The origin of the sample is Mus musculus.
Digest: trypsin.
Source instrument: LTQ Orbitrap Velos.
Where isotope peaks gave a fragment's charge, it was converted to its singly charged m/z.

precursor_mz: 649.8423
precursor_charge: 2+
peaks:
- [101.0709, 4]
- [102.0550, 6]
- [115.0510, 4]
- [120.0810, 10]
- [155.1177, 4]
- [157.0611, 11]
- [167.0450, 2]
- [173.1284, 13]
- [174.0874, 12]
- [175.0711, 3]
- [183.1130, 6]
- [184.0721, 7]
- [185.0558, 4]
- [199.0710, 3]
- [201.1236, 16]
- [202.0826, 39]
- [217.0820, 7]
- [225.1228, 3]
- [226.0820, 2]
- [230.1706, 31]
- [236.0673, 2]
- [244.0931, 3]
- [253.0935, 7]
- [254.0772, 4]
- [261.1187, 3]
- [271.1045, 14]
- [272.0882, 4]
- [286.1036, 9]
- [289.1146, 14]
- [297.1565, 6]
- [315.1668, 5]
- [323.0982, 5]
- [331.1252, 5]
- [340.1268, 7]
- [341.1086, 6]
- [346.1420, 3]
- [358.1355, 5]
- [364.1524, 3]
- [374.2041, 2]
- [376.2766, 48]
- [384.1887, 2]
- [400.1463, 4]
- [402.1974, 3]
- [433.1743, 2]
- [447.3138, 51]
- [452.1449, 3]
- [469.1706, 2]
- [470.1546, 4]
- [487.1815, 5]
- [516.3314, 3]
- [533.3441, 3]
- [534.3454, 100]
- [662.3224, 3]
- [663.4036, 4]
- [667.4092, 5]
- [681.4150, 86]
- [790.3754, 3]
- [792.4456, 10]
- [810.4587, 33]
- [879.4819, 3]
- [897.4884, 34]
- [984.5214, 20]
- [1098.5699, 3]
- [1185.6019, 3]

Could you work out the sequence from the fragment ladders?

Precursor m/z 649.8423 at 2+ works out to 1297.670 Da neutral mass.

We read the y series from the C-terminus, starting from water plus a proton (19.018):
y1 376.2766: +357.2588 = K(+229.16)
y2 447.3138: +71.0372 = A
y3 534.3454: +87.0316 = S
y4 681.4150: +147.0696 = F
y5 810.4587: +129.0437 = E
y6 897.4884: +87.0297 = S
y7 984.5214: +87.0330 = S
y8 1098.5699: +114.0485 = N
y9 1185.6019: +87.0320 = S
The last y ion falls 113.08 short of MH+, which corresponds to L/I

In the b series, reading runs from the N-terminus and begins at a proton (1.007):
b2 201.1236: +200.1163 = tentatively L/I + S, or T + V, order unknown
b3 315.1668: +114.0432 = N
b4 402.1974: +87.0306 = S

The peptide comes out as ISNSSEFSAK[TMT6plex], calculated mass 1297.672 Da. Caveat: nothing in these steps tells L from I.

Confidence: 99%
Matched peaks: 102.06 immonium E | 120.08 immonium F | 157.06 int(SS-H2O) | 173.13 a2 | 174.09 int(SN-CO) | 175.07 int(SS) | 183.11 b2-H2O | 184.07 int(SN-H2O) | 199.07 int(SE-H2O) | 201.12 b2 | 202.08 int(SN) | 217.08 int(SE) | 230.17 cleaved tag | 271.10 int(SNS-H2O) | 289.11 int(SNS) | 297.16 b3-H2O | 315.17 b3 | 346.14 int(SEF-H2O) | 364.15 int(SEF) | 374.20 a4 | 376.28 y1 | 384.19 b4-H2O | 402.20 b4 | 447.31 y2 | 516.33 y3-H2O | 534.35 y3 | 663.40 y4-H2O | 681.42 y4 | 792.45 y5-H2O | 810.46 y5 | 879.48 y6-H2O | 897.49 y6 | 984.52 y7 | 1098.57 y8 | 1185.60 y9